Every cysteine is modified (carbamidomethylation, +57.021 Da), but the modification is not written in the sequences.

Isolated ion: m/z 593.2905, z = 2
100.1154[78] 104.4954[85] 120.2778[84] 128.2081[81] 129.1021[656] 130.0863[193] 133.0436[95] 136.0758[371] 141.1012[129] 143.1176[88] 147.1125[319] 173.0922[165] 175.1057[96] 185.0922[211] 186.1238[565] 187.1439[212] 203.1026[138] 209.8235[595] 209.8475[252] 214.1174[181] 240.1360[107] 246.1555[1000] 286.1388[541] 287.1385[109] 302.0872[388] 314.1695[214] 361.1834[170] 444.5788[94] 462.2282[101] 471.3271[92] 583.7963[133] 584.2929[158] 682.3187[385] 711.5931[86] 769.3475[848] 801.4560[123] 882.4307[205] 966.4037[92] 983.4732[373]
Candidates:
#1 TTTISGYTN(+0.98)AR 99%
Elemental formula: C49H80N14O20
Monoisotopic mass: 1184.5673 Da
Mass error: -0.7 ppm
Intensity explained: 45%
Bond coverage: 7 of 10
From protein: Lipoprotein (BSQ49_02450, A0A3Q8C8S1)
Residues: 206-216
Observed mass: 1184.566 Da
Residues whose order the peaks leave open: G6-Y7, A10-R11
Annotation:
246.1555 → y2
769.3475 → y7
286.1388 → b3-18
682.3187 → y6
983.4732 → y9
136.0758 → Imm-Y
185.0922 → b2-18
882.4307 → y8
361.1834 → y3
203.1026 → b2
462.2282 → y4
175.1057 → a2

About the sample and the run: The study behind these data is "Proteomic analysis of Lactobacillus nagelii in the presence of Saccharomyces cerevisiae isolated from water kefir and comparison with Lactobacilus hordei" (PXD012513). Sample details: organism: Liquorilactobacillus hordei; strain: TMW 1.1822; material: whole culture cells; treatment: none (single culture); time: 10 hour; medium: water kefir medium. Digestion was done with trypsin. MS2 spectra: HCD, acquired on Q Exactive HF.